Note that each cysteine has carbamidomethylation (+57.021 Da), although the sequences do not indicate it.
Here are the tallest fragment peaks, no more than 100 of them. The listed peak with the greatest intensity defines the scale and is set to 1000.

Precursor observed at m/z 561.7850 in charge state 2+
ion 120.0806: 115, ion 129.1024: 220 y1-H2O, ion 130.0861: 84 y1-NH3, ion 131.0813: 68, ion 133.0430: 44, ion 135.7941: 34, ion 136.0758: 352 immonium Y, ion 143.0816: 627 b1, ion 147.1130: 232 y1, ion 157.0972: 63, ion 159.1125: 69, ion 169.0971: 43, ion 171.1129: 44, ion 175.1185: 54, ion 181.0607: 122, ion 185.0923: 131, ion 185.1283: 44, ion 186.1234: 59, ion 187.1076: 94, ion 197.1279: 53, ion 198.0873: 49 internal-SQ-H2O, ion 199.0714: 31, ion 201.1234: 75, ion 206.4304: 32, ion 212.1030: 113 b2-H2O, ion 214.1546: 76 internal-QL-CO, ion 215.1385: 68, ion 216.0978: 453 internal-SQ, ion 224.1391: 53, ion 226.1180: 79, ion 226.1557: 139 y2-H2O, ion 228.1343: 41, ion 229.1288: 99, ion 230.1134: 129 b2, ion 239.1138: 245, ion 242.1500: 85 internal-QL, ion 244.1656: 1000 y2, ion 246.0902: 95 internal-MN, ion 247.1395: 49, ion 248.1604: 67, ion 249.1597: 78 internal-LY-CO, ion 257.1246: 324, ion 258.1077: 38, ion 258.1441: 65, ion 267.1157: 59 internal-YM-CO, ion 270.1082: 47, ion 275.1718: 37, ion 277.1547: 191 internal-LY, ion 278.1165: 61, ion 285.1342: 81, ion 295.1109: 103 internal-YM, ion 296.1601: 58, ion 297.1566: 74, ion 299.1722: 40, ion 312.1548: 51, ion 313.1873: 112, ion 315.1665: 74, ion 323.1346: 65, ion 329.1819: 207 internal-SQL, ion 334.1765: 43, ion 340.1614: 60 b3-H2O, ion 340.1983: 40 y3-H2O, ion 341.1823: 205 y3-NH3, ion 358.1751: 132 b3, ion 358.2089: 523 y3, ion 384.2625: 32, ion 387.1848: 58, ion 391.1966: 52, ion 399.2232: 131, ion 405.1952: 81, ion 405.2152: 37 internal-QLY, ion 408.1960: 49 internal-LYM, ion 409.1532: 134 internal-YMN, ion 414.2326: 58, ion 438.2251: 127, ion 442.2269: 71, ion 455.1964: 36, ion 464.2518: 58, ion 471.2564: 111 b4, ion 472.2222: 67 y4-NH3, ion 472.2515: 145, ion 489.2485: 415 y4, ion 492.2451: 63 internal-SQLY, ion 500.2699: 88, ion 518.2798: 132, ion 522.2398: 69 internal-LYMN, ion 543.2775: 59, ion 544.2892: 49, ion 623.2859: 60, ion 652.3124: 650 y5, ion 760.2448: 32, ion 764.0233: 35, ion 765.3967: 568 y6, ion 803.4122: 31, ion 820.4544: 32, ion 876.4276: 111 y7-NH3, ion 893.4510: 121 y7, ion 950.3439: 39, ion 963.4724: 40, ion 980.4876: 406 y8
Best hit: [+43.0058]-VSQLYMNPK (almost certain)
Formula: C49H79N13O15S | Error: +1.4 ppm | Protein: Glycogen phosphorylase, liver form (PYGL, P06737) | Residues the ladder does not order: none

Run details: Taxon: Homo sapiens. The sample: clinical group: histologically normal; time: adult; material: monocytes; extract: basic reversed-phase peptide fractionation; method: basic reversed-phase fractionation, LTQ Orbitrap Elite; fraction: 11. Enzymatic digestion was performed using trypsin. Ion dissociation was performed by HCD.